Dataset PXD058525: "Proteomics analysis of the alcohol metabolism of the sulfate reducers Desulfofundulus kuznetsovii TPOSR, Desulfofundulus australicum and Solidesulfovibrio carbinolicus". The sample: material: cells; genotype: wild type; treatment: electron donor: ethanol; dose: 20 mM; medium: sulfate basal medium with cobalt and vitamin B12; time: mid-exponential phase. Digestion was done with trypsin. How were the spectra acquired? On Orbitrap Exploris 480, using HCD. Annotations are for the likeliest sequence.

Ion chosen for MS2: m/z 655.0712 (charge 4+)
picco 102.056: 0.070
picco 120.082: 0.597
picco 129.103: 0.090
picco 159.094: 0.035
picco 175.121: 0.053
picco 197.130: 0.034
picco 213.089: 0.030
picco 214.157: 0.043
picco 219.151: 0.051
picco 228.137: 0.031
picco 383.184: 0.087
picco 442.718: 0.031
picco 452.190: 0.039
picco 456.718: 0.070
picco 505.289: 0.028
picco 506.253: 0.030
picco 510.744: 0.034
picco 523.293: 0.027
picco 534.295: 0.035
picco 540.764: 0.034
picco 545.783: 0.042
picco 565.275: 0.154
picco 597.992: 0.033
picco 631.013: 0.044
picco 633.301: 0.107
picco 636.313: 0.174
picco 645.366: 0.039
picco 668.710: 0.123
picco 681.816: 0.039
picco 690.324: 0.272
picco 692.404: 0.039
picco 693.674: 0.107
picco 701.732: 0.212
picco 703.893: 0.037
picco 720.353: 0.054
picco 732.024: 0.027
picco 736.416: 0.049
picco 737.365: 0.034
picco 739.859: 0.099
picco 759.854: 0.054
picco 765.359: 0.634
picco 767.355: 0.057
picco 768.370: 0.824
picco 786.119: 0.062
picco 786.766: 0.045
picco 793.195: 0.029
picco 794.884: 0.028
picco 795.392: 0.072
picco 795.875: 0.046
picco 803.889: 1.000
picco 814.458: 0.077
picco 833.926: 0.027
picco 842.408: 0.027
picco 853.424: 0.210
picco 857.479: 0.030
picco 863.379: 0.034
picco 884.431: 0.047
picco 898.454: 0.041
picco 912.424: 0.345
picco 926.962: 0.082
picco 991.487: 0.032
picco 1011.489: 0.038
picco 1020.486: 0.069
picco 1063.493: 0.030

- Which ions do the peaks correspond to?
  y1 = 175.121; y4 = 505.289; y9 2+ = 540.764; y11 2+ = 633.301; y12 2+ = 690.324; y13 2+ = 739.859; y14 2+ = 768.370; y15 2+ = 803.889; y16 2+ = 853.424; y18 2+ = 991.487; b5 = 452.190; b6 = 565.275; b7 = 636.313; b8 = 765.359; b8 2+ = 383.184; b9 = 912.424; b9 2+ = 456.718; b10 = 1011.489; b10 2+ = 506.253; b19 2+ = 926.962; y7-NH3 = 863.379; y9-NH3 = 1063.493; y12-NH3 2+ = 681.816; y14-NH3 2+ = 759.854; y15-H2O 2+ = 794.884; a8 = 737.365; a9 = 884.431; internal VAG = 228.137; imm E = 102.056; imm F = 120.082

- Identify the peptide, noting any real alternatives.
  AHDAGLAEFVAGVNGQSIDMESSRR
Reliability: confident, 99%

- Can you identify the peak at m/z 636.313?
  m/z: 636.313 | Ion: b7 | Description: the first 7 residues (AHDAGLA), charge 1+

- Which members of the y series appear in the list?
  y1, y4, y9, y11, y12, y13, y14, y15, y16 and y18.